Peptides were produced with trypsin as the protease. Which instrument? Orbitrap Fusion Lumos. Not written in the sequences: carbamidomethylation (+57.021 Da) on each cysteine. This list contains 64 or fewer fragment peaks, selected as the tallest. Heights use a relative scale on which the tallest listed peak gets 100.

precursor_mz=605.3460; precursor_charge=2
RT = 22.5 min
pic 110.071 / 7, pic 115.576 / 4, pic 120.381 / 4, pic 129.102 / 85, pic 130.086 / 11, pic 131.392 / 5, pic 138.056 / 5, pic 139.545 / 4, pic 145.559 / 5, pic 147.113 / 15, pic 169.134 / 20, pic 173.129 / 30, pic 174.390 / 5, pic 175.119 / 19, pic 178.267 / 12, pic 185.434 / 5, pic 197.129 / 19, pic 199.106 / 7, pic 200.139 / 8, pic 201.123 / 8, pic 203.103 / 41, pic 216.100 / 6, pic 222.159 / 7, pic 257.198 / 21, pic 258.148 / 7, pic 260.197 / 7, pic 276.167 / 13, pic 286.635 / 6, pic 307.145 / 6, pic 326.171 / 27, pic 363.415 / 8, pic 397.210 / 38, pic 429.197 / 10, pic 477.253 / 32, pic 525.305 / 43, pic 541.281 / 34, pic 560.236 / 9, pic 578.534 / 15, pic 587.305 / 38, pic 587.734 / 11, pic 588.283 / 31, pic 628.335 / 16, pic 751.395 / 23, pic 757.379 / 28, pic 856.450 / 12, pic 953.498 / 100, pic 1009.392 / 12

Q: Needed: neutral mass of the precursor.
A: A neutral mass of 1208.677 Da follows from (m/z − 1.00728) × 2.

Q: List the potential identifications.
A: KKPVEAKPEPS, probability 99%

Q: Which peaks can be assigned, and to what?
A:
- y2 +PS, 203.103
- y4 +PE, 429.197
- y6 +AK, 628.335
- y7 +E, 757.379
- y8 +V, 856.450
- y9 +P, 953.498
- y9++, 477.253
- b2 +KK, 257.198
- PVE internal, 326.171
- PVEA internal, 397.210
- PVEAK internal, 525.305

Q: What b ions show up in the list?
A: b2.